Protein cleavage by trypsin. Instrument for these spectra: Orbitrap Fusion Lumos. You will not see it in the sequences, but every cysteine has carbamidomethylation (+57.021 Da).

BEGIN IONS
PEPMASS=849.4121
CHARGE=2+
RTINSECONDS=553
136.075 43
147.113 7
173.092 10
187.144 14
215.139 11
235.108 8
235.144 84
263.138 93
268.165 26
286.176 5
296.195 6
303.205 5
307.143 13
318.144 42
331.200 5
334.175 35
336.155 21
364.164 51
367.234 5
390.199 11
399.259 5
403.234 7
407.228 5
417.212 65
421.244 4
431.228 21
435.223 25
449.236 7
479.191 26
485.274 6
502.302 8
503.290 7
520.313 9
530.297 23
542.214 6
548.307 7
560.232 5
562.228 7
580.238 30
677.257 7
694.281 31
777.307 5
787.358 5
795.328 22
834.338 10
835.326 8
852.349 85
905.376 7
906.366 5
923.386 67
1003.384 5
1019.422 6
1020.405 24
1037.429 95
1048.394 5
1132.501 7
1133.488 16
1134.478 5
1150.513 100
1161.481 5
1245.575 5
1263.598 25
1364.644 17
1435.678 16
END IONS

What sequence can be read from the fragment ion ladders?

Precursor (2+) at m/z 849.4121: neutral mass 1696.810 Da.

From a start of water plus a proton (19.018), the y ions read from the C-terminal end:
y1 147.113: +128.095 = K
y2 307.143: +160.030 = C(+57.02)
y3 364.164: +57.021 = G
y4 479.191: +115.027 = D
y5 580.238: +101.047 = T
y6 694.281: +114.043 = N
y7 795.328: +101.047 = T
y8 852.349: +57.021 = G
y9 923.386: +71.037 = A
y10 1037.429: +114.043 = N
y11 1150.513: +113.084 = L/I
y12 1263.598: +113.085 = L/I
y13 1364.644: +101.046 = T
y14 1435.678: +71.034 = A
Spacing between the final y ion and MH+: 262.14 = possibly V + Y (order not shown)

From the N-terminus, the b series, with one proton (1.007) as its origin:
b2 263.138: +262.131 = possibly V + Y (order not shown)
b3 334.175: +71.037 = A
b4 435.223: +101.048 = T
b5 548.307: +113.084 = L/I

What the steps support is [262.131]ATLLNAGTNTDGCK; they leave the rest open. L is written for L/I.

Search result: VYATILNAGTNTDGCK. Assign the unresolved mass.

262.131 = VY (calculated 262.132)
Its calculated mass is 1696.809 Da, and the precursor gives 1696.810.

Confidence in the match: 0.99
Fragment annotation: 136.075 Y immonium, 147.113 y1+, 173.092 int. AT, 187.144 int. TI-CO, 215.139 int. TI, 235.108 int. YA, 235.144 a2+, 263.138 b2+, 268.165 int. ATI-H2O, 286.176 int. ATI, 307.143 y2+, 318.144 int. YAT-H2O, 334.175 b3+, 336.155 int. YAT, 364.164 y3+, 399.259 int. ATIL, 407.228 a4+, 417.212 b4-H2O+, 435.223 b4+, 449.236 int. YATI, 479.191 y4+, 520.313 a5+, 530.297 b5-H2O+, 548.307 b5+, 562.228 y5-H2O+, 580.238 y5+, 677.257 y6-NH3+, 694.281 y6+, 795.328 y7+, 834.338 y8-H2O+, 835.326 y8-NH3+, 852.349 y8+, 905.376 y9-H2O+, 906.366 y9-NH3+, 923.386 y9+, 1019.422 y10-H2O+, 1020.405 y10-NH3+, 1037.429 y10+, 1132.501 y11-H2O+, 1133.488 y11-NH3+, 1150.513 y11+, 1245.575 y12-H2O+, 1263.598 y12+, 1364.644 y13+, 1435.678 y14+